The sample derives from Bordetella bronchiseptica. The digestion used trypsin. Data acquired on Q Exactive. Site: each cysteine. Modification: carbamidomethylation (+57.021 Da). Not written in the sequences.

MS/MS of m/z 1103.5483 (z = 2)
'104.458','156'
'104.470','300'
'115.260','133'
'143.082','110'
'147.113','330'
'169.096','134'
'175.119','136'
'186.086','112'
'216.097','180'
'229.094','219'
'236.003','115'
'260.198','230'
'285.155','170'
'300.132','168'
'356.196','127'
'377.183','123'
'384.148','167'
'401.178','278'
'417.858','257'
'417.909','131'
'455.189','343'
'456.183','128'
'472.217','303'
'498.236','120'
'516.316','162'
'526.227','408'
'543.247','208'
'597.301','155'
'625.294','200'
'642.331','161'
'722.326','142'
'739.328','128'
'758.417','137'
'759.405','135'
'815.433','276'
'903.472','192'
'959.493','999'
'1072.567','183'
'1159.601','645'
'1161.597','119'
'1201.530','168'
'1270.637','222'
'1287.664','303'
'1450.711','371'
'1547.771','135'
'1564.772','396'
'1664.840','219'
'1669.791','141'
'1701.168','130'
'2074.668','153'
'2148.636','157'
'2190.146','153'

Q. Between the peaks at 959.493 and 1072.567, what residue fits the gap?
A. A gap of 113.074 fits leucine or isoleucine (L/I), residue mass 113.084.

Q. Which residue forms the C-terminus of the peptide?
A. Lysine (K)

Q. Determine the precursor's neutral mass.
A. Neutral mass = 2 × (m/z − 1.00728) = 2205.082 Da.

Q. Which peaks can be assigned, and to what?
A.
147.11	y1 +K
260.20	y2 +I
516.32	y4 +QQ
758.42	y7 +GGQ
815.43	y8 +G
959.49	y10 +GS
1072.57	y11 +I
1159.60	y12 +S
1287.66	y13 +Q
1450.71	y14 +Y
1564.77	y15 +N
143.08	b2 +AA
472.22	b5 +TNN
543.25	b6 +A
642.33	b7 +V
1270.64	y13-NH3
1547.77	y15-NH3
455.19	b5-NH3
526.23	b6-NH3
625.29	b7-NH3
739.33	b8-NH3
186.09	int. NA
216.10	int. TN
229.09	int. NN
285.16	int. NAV
300.13	int. NNA
377.18	int. VNY
401.18	int. ATNN

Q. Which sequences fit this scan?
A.
#1 AATNNAVNYQSIGSGGGQQQIK: 0.99